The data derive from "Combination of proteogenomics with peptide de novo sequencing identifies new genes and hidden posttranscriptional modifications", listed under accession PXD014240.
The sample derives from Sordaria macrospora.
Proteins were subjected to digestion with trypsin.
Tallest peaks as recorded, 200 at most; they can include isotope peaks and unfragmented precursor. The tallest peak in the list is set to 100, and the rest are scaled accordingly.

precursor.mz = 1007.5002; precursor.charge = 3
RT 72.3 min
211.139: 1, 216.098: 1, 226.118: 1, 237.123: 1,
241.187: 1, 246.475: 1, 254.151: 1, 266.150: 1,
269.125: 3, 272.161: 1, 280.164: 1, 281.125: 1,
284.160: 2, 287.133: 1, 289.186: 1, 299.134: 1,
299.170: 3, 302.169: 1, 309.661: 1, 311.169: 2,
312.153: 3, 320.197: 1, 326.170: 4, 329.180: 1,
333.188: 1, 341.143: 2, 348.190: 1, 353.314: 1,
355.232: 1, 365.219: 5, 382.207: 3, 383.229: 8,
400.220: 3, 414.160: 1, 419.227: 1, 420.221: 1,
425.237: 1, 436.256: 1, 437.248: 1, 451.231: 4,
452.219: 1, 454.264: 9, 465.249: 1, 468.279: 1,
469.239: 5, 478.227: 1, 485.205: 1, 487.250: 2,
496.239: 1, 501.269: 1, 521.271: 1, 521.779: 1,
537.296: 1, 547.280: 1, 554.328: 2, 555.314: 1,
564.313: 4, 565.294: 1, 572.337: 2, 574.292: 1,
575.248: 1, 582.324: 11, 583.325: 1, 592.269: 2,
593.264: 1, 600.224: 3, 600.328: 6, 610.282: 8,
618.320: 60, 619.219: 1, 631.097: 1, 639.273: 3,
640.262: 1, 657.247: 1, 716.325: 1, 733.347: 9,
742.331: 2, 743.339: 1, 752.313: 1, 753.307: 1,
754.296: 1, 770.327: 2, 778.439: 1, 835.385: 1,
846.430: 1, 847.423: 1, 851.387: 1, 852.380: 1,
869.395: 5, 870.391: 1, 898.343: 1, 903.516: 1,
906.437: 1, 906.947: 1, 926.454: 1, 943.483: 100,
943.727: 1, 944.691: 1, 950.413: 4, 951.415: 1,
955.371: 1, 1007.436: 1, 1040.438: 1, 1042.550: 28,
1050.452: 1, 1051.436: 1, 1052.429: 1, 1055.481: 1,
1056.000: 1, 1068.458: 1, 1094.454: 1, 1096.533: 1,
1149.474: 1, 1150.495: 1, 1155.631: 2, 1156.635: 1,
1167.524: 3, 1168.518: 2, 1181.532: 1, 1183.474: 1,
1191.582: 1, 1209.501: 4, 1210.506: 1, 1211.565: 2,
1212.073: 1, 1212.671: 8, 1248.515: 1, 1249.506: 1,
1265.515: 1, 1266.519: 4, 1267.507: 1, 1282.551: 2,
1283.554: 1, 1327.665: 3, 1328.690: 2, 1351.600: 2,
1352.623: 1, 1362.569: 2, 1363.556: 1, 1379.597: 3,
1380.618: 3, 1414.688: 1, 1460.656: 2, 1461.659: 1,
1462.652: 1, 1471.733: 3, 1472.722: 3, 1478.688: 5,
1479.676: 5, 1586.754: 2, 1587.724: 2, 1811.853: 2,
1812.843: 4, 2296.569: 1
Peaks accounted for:
| m/z | ion |
|---|---|
| 333.188 | y3 |
| 420.221 | y4 |
| 521.271 | y5 |
| 618.320 | y6 |
| 309.661 | y6^2+ |
| 733.347 | y7 |
| 846.430 | y8 |
| 943.483 | y9 |
| 1042.550 | y10 |
| 521.779 | y10^2+ |
| 1155.631 | y11 |
| 1212.671 | y12 |
| 1327.665 | y13 |
| 1414.688 | y14 |
| 1471.733 | y15 |
| 1586.754 | y16 |
| 1811.853 | y18 |
| 906.437 | y18^2+ |
| 272.161 | b3 |
| 400.220 | b4 |
| 487.250 | b5 |
| 600.328 | b6 |
| 716.325 | y7-17 |
| 926.454 | y9-17 |
| 254.151 | b3-18 |
| 382.207 | b4-18 |
| 469.239 | b5-18 |
| 582.324 | b6-18 |
| 778.439 | b8-18 |
| 1191.582 | b12-18 |
| 572.337 | a6 |
| 216.098 | int. QS |
| 226.118 | int. PQ |
| 269.125 | int. AQS-18 |
| 281.125 | int. PSN-18 |
| 287.133 | int. AQS |
| 299.134 | int. PSN |
| 299.170 | int. VAQ |
| 311.169 | int. QSI-18 |
| 312.153 | int. PVD |
| 326.170 | int. PLD |
| 329.180 | int. QSI |
| 341.143 | int. PQD |
| 414.160 | int. DPSN |
| 425.237 | int. IPVD |
| 496.239 | int. PVDPS |
| 600.224 | int. PQDGSD |
| 610.282 | int. PVDPSN |
| 639.273 | int. PSNPQD |
| 583.325 | b6-18 M+1 |
| 1156.635 | y11 M+1 |
| 1812.843 | y18 M+1 |
Proposed peptide: TVAQSIPVDPSNPQDGSDGIVPLDPTSGTR - very high, 99%
PTMs: none; Elemental formula: C127H206N36O49; Intensity explained: 69%; Bonds covered: 19 of 29; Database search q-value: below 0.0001; Observed mass: 3019.479 Da; Order not fixed by the main ion series: T1-A3, P7-N12, P13-Q14, G28-R30